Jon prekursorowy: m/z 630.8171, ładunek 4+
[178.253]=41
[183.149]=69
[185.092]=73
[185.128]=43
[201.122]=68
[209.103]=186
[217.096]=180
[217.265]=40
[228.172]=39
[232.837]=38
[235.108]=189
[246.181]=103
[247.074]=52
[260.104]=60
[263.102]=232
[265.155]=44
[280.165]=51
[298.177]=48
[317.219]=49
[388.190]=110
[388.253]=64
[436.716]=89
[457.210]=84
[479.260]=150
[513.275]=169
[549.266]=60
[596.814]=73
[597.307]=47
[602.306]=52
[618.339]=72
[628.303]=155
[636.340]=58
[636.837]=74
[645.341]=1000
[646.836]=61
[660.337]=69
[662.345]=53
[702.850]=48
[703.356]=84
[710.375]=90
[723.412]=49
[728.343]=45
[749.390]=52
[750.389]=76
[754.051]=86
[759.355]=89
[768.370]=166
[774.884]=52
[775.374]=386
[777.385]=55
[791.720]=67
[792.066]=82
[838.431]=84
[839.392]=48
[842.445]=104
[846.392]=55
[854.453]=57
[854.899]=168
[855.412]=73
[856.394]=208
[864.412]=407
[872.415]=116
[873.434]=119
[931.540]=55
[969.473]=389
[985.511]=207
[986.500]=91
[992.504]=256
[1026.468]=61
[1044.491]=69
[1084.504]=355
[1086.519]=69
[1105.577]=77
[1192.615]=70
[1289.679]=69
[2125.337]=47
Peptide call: FDIQRDPLMDPSLKDMTEAAVK
Posterior probability: 0.99
PTMs: none
Chemical formula: C109H178N28O36S2
Theoretical neutral mass: 2519.2400 Da
Precursor error: -0.3 ppm
Cleavages seen: 18 of 21
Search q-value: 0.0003
Protein match: Alkaline phosphatase (Akp3, F8VQM0)
Observed mass: 2519.239 Da
Fragment ions: y12²⁺ 645.341; y8 864.412; b6 775.374; y9 992.504; b2 263.102; b8 985.511; a2 235.108; internal DIQR 513.275; y14²⁺ 768.370; y16²⁺ 873.434; b7 872.415; b6²⁺ 388.190; y2 246.181; b7²⁺ 436.716; internal DPLM 457.210; b21³⁺ 792.066; y10 1105.577; y12-NH3²⁺ 636.837; internal PS 185.092; y11²⁺ 596.814; b7-NH3 855.412; y6 618.339; y11 1192.615; b5 660.337; y12 1289.679; internal SL 201.122; y21³⁺ 791.720; y4 388.253; y12-H2O²⁺ 636.340; y8-H2O 846.392; internal MD 247.074; y7 749.390; internal PSL-H2O 280.165; y3 317.219; internal PSL 298.177; y13²⁺ 702.850; y2-H2O 228.172

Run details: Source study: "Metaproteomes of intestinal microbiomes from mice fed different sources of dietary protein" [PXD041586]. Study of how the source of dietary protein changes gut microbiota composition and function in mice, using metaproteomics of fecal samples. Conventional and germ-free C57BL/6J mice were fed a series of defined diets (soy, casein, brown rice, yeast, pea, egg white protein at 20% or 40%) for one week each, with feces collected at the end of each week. Conditions of this sample: strain: C57BL/6J; material: feces; treatment: 20% casein protein diet. The protein sample was treated with trypsin for digestion. Spectra were recorded on Q Exactive HF using HCD fragmentation.